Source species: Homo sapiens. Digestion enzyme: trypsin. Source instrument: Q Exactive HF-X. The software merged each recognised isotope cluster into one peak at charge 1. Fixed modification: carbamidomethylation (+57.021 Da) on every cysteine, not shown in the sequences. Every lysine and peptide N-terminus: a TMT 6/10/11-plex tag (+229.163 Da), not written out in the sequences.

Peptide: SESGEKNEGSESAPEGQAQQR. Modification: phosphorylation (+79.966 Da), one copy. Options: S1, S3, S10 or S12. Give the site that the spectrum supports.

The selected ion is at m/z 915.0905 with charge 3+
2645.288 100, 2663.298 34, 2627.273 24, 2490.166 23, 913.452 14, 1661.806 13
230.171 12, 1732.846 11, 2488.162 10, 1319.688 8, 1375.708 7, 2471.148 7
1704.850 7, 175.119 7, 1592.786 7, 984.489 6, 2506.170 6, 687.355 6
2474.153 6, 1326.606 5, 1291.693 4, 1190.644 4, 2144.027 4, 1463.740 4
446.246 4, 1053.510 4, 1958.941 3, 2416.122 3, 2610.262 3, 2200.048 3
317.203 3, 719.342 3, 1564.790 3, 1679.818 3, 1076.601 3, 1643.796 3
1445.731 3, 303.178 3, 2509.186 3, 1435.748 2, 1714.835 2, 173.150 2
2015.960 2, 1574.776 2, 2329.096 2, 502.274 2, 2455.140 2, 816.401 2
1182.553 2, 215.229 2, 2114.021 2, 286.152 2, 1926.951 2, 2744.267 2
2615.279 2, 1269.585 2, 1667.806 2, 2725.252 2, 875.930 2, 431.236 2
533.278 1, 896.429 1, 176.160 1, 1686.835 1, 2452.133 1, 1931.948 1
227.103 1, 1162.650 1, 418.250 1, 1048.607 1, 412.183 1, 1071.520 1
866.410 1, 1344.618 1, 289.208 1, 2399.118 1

SESGEKNEGSES[Phospho]APEGQAQQR, with S12 as the site. There is a fit between b10 at 1463.740 and b11 at 1592.786 and S12, and none between b10 at 1463.740 and b11 at 1592.786 and S10. Take b7 at 1190.644, b8 at 1319.688 and b11 at 1592.786: this evidence fits S12 and not S3. With the modification on S12 there is a fit to b7 at 1190.644, b8 at 1319.688 and b11 at 1592.786; with it on S1 there is not.

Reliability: 95%
Other contenders: SESGEKNEGS[Phospho]ESAPEGQAQQR, 5%
Assignments for the first candidate: 175.119: y1 | 230.171: cleaved tag | 286.152: y2-17 | 289.208: a1 | 303.178: y2 | 317.203: b1 | 412.183: int. PEGQ | 418.250: a2 | 431.236: y3 | 446.246: b2 | 502.274: y4 | 533.278: b3 | 687.355: y6 | 719.342: b5 | 816.401: y7 | 896.429: y8-17 | 913.452: y8 | 984.489: y9 | 1048.607: a6 | 1053.510: y10-98 | 1076.601: b6 | 1162.650: a7 | 1182.553: y11-98 | 1190.644: b7 | 1269.585: y12-98 | 1291.693: a8 | 1319.688: b8 | 1326.606: y13-98 | 1435.748: a10 | 1445.731: b10-18 | 1463.740: b10 | 1564.790: a11 | 1574.776: b11-18 | 1592.786: b11 | 1661.806: b12-98 | 1732.846: b13-98 | 1926.951: y16-98 | 1958.941: b15-98 | 2015.960: b16-98 | 2144.027: b17-98 | 2200.048: y19-98 | 2329.096: y20-98